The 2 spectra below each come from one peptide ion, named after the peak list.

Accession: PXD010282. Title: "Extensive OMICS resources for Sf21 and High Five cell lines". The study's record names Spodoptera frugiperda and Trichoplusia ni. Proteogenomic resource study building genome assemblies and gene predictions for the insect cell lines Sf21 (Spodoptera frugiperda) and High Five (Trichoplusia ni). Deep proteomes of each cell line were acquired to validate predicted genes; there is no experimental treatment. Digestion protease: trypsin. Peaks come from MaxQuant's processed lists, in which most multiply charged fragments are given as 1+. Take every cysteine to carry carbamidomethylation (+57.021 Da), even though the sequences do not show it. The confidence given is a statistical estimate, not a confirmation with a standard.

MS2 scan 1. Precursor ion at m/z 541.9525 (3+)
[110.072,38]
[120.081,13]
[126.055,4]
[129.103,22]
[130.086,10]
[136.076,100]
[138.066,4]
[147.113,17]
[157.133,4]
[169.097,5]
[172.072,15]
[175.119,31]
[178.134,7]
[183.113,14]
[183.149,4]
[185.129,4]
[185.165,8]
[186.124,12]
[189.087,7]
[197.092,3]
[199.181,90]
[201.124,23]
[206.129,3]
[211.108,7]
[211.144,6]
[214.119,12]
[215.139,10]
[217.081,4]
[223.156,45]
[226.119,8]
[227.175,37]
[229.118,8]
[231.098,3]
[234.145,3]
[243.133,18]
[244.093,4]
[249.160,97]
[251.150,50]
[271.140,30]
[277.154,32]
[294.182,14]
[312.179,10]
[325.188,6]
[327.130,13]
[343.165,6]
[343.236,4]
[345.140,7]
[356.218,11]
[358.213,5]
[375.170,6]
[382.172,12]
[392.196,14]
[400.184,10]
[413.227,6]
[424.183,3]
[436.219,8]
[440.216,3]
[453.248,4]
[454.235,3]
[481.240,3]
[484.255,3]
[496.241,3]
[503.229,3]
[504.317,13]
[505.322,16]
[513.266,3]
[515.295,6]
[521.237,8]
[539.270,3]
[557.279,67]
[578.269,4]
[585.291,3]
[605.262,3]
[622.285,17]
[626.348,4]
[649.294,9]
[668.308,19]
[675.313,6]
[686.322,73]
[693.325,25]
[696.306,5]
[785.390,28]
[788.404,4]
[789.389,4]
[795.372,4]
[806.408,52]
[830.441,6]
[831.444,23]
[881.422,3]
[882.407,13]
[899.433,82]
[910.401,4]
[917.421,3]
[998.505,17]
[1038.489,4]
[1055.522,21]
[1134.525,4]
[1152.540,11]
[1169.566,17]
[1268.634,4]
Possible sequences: {"ILEVNGVNVEGSTHR": 0.99}
Precursor mass error: -1.2 ppm
Annotation:
immonium H: 110.072
y1: 175.119
a2: 199.181
b2: 227.175
internal VNG: 271.140
y2: 312.179
b3: 356.218
internal EVNG: 400.184
y3: 413.227
y5-18: 539.270
y5: 557.279
y11^2: 585.291
b6: 626.348
y6-18: 668.308
y6: 686.322
y7: 785.390
y8-18: 881.422
y8-17: 882.407
y8: 899.433
y9: 998.505
y10-17: 1038.489
y10: 1055.522
y11-17: 1152.540
y11: 1169.566
y12: 1268.634

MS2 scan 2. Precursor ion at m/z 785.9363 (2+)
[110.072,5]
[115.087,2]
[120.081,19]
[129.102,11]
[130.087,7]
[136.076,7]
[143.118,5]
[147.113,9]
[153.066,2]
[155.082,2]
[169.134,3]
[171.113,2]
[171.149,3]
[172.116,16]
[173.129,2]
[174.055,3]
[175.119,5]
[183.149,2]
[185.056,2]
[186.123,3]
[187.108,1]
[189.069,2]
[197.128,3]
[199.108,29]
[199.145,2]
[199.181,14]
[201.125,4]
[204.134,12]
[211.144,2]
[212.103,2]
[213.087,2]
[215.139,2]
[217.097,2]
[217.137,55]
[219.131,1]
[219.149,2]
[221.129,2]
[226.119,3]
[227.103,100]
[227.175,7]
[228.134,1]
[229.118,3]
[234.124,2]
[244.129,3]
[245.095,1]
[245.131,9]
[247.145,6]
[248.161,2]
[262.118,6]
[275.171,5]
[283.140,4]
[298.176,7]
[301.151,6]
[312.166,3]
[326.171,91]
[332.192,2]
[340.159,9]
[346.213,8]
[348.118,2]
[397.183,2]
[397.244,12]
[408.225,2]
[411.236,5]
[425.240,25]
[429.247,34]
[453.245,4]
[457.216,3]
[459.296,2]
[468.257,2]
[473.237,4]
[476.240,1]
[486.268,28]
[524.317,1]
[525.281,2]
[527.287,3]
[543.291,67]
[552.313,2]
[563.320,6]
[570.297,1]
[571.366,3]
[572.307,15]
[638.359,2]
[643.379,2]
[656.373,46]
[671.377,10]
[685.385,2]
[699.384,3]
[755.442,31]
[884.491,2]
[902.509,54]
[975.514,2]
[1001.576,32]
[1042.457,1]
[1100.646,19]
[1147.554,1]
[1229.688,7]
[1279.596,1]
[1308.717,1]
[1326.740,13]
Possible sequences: {"MIPEVVFVLGGPGAGK": 0.99}
Precursor mass error: -0.5 ppm
Annotation:
immonium F: 120.081
y1-18: 129.102
y1-17: 130.087
internal LG-28: 143.118
y1: 147.113
internal GP: 155.082
internal LG: 171.113
internal VV-28: 171.149
internal IP-28: 183.149
y2-18: 186.123
y2-17: 187.108
internal PE-28: 199.108
internal VV: 199.145
internal EV-28: 201.125
y2: 204.134
internal IP: 211.144
internal GGP: 212.103
a2: 217.137
internal VF-28: 219.149
internal PGA: 226.119
internal PE: 227.103
internal LGG: 228.134
internal EV: 229.118
b2: 245.131
internal VF: 247.145
y3: 275.171
internal GPGA: 283.140
internal PEV: 326.171
y4: 332.192
internal VVF: 346.213
internal PEVV: 425.240
y5: 429.247
internal VFVL: 459.296
y6: 486.268
y7: 543.291
b5: 570.297
internal PEVVF: 572.307
y8: 656.373
internal PEVVFV: 671.377
y9: 755.442
y10: 902.509
y11: 1001.576
y12: 1100.646
y13: 1229.688
y14: 1326.740